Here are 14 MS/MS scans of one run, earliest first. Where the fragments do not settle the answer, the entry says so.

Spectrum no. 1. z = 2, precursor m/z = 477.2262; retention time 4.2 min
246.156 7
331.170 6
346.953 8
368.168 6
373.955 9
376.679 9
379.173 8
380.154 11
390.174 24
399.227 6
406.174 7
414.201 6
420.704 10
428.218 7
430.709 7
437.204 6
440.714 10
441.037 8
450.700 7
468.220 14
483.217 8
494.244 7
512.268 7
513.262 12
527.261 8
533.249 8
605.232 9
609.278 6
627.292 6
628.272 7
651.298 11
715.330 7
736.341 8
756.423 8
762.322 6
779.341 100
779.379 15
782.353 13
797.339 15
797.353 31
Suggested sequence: no peptide assigned

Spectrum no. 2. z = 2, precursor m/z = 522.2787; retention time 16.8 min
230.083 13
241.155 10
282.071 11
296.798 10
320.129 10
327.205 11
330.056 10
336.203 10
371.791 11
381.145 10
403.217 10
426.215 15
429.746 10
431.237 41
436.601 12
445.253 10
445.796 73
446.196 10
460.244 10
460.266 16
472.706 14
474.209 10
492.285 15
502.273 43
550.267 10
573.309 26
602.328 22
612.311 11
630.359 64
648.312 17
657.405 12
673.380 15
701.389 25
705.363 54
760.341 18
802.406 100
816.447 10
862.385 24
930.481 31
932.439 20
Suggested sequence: IGAPGVGTTDR (confidence 50%)
Assignments: 705.363 [y7] | 802.406 [y8] | 930.481 [y10]

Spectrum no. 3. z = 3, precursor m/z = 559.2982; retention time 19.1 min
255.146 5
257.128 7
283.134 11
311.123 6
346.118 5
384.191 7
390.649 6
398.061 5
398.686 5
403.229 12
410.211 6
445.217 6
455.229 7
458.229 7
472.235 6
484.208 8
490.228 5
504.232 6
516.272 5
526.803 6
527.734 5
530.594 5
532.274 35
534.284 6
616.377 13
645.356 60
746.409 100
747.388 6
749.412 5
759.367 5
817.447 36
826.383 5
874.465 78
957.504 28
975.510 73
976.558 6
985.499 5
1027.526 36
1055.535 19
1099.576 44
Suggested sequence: no confident match

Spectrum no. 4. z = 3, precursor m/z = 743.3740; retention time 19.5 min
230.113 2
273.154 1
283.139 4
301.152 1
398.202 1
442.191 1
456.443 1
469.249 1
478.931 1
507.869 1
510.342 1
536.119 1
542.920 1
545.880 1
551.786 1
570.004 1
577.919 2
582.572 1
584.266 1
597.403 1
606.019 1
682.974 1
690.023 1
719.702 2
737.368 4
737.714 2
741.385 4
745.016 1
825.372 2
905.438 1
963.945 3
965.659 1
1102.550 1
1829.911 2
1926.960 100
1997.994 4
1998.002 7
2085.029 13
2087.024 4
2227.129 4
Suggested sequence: no confident match

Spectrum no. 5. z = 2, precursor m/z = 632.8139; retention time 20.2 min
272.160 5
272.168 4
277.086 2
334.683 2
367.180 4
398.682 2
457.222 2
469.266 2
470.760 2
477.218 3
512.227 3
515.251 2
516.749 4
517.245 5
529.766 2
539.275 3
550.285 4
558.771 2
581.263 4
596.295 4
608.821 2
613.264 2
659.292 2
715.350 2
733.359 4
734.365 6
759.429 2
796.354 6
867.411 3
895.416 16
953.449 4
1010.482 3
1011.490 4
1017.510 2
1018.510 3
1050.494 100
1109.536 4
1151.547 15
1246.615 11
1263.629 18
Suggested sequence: unknown

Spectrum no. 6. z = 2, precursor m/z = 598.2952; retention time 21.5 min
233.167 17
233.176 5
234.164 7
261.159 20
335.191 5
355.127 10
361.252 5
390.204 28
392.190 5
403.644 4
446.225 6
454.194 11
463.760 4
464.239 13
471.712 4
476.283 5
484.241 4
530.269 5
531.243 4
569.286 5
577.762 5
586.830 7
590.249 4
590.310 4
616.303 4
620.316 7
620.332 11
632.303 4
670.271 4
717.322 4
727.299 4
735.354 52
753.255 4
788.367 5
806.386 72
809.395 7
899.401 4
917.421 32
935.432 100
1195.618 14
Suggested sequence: none found

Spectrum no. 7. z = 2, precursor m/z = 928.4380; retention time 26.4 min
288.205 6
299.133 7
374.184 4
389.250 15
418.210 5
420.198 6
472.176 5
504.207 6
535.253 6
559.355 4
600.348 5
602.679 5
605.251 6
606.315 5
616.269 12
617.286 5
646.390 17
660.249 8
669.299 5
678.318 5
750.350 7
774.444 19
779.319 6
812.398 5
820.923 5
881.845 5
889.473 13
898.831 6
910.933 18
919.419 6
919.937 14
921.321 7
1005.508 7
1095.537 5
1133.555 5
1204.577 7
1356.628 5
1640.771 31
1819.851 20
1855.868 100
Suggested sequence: not identified

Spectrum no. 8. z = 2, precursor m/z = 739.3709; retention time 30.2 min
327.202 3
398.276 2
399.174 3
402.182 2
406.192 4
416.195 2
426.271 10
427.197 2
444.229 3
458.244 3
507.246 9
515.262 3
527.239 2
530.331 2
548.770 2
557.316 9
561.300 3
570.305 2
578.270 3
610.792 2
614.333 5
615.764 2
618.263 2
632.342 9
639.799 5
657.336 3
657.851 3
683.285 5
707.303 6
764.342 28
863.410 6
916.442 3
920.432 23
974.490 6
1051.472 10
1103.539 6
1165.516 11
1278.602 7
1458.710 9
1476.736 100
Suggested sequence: unassigned
Several fragments fit a peptide of similar m/z: VVLNMGVGEATGDSK, 2+, precursor 738.87. Ions: 406.192 [y4] | 426.271 [b4] | 614.333 [b6] | 764.342 [y8] | 863.410 [y9] | 920.432 [y10] | 1051.472 [y11] | 1165.516 [y12] | 1278.602 [y13]

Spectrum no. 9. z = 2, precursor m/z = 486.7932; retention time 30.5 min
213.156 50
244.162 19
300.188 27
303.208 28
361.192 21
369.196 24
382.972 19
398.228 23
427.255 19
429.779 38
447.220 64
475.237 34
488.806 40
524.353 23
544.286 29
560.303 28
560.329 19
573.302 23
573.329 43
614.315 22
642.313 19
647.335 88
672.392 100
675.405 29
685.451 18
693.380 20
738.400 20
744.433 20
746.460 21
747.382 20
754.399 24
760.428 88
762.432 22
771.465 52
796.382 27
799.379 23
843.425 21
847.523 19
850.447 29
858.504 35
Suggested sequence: no peptide assigned

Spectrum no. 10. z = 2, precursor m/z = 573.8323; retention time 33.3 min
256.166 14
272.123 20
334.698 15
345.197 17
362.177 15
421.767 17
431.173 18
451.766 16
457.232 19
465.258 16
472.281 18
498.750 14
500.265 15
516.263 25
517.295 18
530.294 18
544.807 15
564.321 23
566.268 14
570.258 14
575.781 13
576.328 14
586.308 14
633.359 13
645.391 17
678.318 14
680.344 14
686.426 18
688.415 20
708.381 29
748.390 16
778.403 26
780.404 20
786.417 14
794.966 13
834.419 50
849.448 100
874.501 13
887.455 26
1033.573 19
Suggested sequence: IALAAC(cam)VITSK (confidence 60%)
Assignments: 256.166 [int(ALA)] | 517.295 [y10^2+] | 778.403 [y7] | 849.448 [y8] | 1033.573 [y10]

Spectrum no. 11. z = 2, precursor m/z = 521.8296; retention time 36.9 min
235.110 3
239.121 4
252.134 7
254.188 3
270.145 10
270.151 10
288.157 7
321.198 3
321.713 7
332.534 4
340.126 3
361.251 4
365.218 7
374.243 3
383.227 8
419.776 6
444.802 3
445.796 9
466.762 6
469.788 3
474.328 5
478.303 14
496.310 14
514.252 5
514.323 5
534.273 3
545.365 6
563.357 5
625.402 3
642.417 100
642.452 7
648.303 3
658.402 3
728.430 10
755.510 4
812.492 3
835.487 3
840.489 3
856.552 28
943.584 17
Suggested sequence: no peptide assigned

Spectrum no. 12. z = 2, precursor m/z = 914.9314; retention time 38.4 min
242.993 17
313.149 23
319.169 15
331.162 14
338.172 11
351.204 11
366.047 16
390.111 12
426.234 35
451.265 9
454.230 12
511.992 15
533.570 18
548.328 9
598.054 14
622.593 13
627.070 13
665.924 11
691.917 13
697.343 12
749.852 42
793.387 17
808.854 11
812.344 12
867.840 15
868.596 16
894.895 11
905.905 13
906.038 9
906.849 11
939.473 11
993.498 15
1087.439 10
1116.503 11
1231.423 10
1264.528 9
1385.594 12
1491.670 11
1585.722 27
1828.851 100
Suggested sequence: unidentified

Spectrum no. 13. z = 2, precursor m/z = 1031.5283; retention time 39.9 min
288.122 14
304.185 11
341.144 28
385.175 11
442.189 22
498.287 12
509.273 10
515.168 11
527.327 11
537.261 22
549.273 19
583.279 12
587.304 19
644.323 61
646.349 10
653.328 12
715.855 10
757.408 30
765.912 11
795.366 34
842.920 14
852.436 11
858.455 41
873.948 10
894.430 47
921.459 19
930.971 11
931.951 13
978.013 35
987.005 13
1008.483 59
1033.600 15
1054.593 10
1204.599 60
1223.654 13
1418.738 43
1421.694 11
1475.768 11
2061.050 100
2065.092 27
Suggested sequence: no reliable match

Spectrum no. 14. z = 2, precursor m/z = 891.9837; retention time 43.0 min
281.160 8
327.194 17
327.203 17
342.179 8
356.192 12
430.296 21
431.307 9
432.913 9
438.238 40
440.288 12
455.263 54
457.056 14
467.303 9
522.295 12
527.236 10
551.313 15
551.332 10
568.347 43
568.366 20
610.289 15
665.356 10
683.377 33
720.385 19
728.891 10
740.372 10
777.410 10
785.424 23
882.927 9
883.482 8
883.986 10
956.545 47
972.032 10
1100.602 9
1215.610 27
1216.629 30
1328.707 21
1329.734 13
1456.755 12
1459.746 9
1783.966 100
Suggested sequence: none found

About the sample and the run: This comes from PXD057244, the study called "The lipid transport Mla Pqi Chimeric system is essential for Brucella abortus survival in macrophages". Sample organism: Brucella abortus. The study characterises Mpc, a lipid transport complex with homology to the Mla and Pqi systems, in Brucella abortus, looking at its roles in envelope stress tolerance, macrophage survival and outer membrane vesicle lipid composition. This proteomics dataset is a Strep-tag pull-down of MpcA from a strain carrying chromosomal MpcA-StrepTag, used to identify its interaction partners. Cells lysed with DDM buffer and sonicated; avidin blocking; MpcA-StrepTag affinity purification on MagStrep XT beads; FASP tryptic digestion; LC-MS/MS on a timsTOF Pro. Sample conditions: material: cell lysate; extract: Strep-tag affinity pull-down of MpcA (MagStrep XT beads). Enzymatic digestion was performed using trypsin. These spectra were measured on timsTOF Pro.